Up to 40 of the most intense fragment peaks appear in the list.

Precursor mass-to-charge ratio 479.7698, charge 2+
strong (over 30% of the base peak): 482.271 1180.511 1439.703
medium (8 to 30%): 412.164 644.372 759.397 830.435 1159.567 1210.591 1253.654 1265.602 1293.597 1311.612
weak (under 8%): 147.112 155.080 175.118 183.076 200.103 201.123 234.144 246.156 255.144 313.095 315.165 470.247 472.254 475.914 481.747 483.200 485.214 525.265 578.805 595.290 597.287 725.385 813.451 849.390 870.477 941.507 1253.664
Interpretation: KAN(+0.98)GVLEAR
Probability correct: 99%
Modified residues: deamidation on N3; Molecular formula: C40H71N13O14; Bonds covered: 5 of 8; Protein's organism: Homo sapiens; Neutral mass: 957.525 Da
Marked peaks: y1+ at 175.118, y2+ at 246.156, b3+ at 315.165, y6+ at 644.372, y7+ at 759.397, y8+ at 830.435

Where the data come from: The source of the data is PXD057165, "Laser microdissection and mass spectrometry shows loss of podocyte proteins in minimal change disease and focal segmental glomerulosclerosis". The origin of the sample is Homo sapiens. Conditions of this sample: material: kidney glomeruli (laser-microdissected, FFPE biopsy); clinical group: control (time zero kidney transplant). The proteins had been digested by trypsin. Note that the instrument was Q Exactive.